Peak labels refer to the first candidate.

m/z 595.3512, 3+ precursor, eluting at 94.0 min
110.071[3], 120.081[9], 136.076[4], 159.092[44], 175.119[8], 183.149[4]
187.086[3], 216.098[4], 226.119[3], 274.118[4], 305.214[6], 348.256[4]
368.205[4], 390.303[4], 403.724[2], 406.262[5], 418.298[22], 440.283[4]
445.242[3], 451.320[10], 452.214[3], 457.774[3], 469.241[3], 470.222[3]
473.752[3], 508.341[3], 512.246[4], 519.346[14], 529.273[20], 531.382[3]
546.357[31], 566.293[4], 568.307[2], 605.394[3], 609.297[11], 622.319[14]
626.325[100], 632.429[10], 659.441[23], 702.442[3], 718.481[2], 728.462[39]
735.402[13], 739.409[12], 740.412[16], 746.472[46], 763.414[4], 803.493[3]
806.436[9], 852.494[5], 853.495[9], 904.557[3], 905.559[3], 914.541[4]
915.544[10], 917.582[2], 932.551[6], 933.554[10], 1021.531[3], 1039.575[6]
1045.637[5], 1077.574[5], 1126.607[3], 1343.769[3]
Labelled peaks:
175.119	y1+
529.273	y4+
626.325	y5+
739.409	y6+
852.494	y7+
418.298	b1+
546.357	b2+
659.441	b3+
746.472	b4+
932.551	b5+
1045.637	b6+
512.246	y4-NH3+
609.297	y5-NH3+
728.462	b4-H2O+
914.541	b5-H2O+
390.303	a1+
718.481	a4+
904.557	a5+
226.119	internal PQ
274.118	internal SW
452.214	internal PPQE
159.092	imm. W
305.214	whole tag
Possible identities: {"[+304.2071]-IQLSWLLPPQER": 0.99}
PTMs: a TMTpro tag on the N-terminus; Formula: C77[13C]7H135N19[15N]2O21; Backbone bonds with an ion: 9 of 11; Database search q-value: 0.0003; Precursor neutral mass: 1783.032 Da; Order taken from the database: P9-E11

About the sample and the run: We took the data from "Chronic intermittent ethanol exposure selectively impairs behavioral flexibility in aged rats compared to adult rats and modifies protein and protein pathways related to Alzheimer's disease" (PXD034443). The sample analysed here came from Rattus norvegicus. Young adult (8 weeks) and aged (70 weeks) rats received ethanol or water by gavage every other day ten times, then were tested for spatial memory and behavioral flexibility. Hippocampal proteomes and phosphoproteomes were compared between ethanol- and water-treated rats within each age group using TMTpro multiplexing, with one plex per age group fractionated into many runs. The digesting enzyme was trypsin. Source instrument: Q Exactive HF.